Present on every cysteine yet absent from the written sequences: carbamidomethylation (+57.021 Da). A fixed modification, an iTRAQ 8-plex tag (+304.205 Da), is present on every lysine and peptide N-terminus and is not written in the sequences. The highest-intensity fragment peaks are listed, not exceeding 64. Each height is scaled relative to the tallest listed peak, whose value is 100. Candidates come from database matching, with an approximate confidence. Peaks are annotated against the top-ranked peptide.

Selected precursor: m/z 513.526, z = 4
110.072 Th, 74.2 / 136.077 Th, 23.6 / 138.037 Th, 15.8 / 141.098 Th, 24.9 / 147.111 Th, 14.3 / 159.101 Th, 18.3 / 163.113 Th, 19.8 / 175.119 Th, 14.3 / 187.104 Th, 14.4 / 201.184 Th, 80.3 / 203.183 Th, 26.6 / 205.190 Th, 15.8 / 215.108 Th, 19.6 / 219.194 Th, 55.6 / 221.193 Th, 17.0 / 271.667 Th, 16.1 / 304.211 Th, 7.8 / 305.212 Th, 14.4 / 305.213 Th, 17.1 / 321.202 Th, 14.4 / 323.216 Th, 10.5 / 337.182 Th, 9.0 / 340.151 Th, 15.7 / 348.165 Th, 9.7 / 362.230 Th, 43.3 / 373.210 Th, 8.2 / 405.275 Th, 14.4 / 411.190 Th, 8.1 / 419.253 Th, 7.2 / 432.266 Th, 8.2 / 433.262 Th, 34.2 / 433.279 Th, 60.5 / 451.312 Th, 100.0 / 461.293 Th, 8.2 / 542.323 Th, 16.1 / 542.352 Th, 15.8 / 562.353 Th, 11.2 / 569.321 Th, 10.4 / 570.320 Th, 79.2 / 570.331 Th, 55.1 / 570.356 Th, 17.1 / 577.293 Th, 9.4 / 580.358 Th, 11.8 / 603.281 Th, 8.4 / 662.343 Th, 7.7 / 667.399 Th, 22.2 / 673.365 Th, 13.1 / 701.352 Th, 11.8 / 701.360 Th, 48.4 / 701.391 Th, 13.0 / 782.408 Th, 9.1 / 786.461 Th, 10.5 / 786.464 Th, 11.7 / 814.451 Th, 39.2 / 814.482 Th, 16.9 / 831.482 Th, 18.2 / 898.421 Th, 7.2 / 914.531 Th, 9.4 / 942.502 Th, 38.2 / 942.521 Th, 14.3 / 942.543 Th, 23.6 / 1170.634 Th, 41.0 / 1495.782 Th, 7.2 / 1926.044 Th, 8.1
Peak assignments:
451.31 → y1
580.36 → y2
667.40 → y3
782.41 → y4
362.23 → b1
433.28 → b2
570.33 → b3
701.36 → b4
814.45 → b5
942.52 → b6
1170.63 → b8
562.35 → y2-H2O
577.29 → b8-NH3++
405.28 → a2
542.32 → a3
673.37 → a4
786.46 → a5
110.07 → immonium H
305.21 → cleaved tag
Putative peptide: GAHMLQIDVDSEK (firm)
Modified residues: only the fixed ones
Elemental formula: C74[13C]14H147N23[15N]2O28S
Theoretical neutral mass: 2050.0978 Da
Backbone bonds with an ion: 11 of 12
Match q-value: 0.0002

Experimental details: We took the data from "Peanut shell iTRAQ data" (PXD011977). Sample from Arachis hypogaea. The sample: run type: fraction series; material: shell; extract: high-pH reversed-phase peptide fraction; itraq channels: mixed treatment conditions. Peptides were produced with trypsin as the protease. Instrument for these spectra: TripleTOF 5600.